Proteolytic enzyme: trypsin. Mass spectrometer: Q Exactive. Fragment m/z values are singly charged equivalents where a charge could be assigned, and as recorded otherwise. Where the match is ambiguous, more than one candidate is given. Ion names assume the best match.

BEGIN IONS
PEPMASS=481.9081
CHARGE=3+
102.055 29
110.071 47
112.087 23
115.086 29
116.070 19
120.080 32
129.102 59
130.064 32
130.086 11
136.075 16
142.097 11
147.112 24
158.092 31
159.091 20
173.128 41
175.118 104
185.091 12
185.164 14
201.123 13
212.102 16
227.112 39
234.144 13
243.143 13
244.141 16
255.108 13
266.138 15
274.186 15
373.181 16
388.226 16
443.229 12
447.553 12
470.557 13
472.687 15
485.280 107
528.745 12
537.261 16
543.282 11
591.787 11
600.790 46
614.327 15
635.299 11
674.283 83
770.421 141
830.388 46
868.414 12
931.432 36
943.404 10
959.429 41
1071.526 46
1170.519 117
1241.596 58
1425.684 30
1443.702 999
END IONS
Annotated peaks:
  102.055 imm E
  112.087 imm R-NH3
  158.092 y1-NH3+
  159.091 imm W
  175.118 y1+
  227.112 b2-NH3+
  243.143 y4++
  244.141 b2+
  274.186 y2+
  373.181 b3+
  388.226 y3+
  443.229 y7++
  485.280 y4+
  528.745 b8++
  591.787 y9-H2O++
  600.790 y9++
  614.327 y5+
  635.299 b10++
  674.283 b5+
  770.421 y6+
  830.388 b6+
  868.414 y7-NH3+
  931.432 a7+
  959.429 b7+
  1071.526 y8+
  1170.519 b9+
  1443.702 precursor+
Interpretation: SREWDREPNVR
Certainty: secure, 99%
Formula: C60H94N22O20 | Error: +0.7 ppm | Bond coverage: 9 of 10 | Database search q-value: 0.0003 | Neutral mass: 1442.702 Da | Residues whose order the peaks leave open: S1-R2